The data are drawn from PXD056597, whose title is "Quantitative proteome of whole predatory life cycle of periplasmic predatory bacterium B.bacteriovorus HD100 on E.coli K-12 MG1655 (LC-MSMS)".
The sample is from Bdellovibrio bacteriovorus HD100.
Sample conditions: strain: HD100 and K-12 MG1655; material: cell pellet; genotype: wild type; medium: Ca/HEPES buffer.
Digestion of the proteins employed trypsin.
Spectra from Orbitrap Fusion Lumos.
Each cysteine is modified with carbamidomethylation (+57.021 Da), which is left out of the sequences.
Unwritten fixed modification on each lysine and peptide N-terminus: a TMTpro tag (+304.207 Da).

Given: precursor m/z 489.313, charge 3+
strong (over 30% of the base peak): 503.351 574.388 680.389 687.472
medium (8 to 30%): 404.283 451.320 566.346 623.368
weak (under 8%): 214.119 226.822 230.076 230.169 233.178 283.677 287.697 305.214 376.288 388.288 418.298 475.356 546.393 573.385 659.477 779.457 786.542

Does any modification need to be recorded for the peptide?
No.

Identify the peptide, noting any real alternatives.
1. VVAIVGGDK, 0.99

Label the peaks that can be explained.
b3+ at 574.388, y4+ at 680.389, b4+ at 687.472, b2+ at 503.351, y1+ at 451.320, b1+ at 404.283, y3+ at 623.368, y2+ at 566.346, cleaved tag at 305.214, a1+ at 376.288, y5+ at 779.457, a4+ at 659.477, a3+ at 546.393, y2++ at 283.677, int(GGD) at 230.076, b5+ at 786.542, a2+ at 475.356, int(VGG) at 214.119

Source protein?
Phosphate-binding protein (pstS, Q6MMH3), residues 220 to 228.

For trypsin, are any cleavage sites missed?
None present.

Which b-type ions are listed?
b1, b2, b3, b4 and b5.

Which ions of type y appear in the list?
y1, y2, y3, y4 and y5.